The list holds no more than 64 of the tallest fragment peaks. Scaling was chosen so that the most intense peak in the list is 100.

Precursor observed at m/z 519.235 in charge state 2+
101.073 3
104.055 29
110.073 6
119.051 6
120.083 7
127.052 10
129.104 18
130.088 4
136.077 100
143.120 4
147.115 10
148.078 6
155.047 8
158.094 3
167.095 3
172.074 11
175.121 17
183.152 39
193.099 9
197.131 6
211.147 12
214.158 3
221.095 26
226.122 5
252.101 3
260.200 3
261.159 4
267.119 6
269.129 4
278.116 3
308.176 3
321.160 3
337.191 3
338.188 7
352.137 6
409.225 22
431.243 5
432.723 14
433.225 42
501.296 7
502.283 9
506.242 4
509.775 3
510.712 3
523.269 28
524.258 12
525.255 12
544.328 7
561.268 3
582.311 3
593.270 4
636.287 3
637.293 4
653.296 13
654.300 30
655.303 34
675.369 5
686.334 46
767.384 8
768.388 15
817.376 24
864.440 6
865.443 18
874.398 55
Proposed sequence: YGMYNAYR
Match confidence: 0.99
Molecular formula: C47H64N12O13S; Theoretical neutral mass: 1036.4437 Da; Precursor neutral mass: 1036.455 Da
Fragment annotation:
104.055 → imm M
136.077 → imm Y
158.094 → y1-NH3
175.121 → y1
193.099 → a2
221.095 → b2
278.116 → internal-YN
321.160 → y2-NH3
338.188 → y2
352.137 → b3
409.225 → y3
506.242 → y4-NH3
523.269 → y4
686.334 → y5
817.376 → y6
874.398 → y7

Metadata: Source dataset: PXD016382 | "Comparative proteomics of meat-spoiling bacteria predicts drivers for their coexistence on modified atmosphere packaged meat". Sample conditions: material: bacterial cells; medium: meat simulation medium; time: exponential growth phase. Digestion: trypsin. These are HCD spectra acquired on Q Exactive HF-X.